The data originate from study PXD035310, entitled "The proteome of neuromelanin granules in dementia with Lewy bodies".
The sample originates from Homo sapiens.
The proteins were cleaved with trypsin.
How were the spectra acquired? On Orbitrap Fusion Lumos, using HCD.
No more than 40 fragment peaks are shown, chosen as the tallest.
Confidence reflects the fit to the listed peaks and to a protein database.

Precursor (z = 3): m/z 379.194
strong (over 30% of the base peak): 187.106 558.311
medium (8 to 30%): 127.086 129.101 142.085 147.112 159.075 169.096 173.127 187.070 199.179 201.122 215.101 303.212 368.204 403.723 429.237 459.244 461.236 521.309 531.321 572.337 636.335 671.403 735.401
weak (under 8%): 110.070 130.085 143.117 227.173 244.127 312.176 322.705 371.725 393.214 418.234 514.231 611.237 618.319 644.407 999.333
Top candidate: DVDAVDKVM(ox)K - 99%
Modifications: oxidation on M9; Elemental formula: C47H82N12O18S; Bonds covered: 7 of 9; Protein match: Protein S100-A1 (S100A1, P23297); Residues: 51-60; Species: Homo sapiens; Neutral mass: 1134.560 Da; Order not fixed by the main ion series: D1-V2, V8-M9
Peak annotations:
y1-H2O	129.101
y1-NH3	130.085
y1	147.112
internal DA-CO	159.075
internal DA	187.070
a2	187.106
b2	215.101
internal DK	244.127
y6 2+	368.204
y7-CH4SO 2+	371.725
y3	393.214
y7 2+	403.723
y8-CH4SO 2+	429.237
y8 2+	461.236
y4	521.309
y5-CH4SO	572.337
y5-H2O	618.319
y5	636.335
y6-CH4SO	671.403
y6	735.401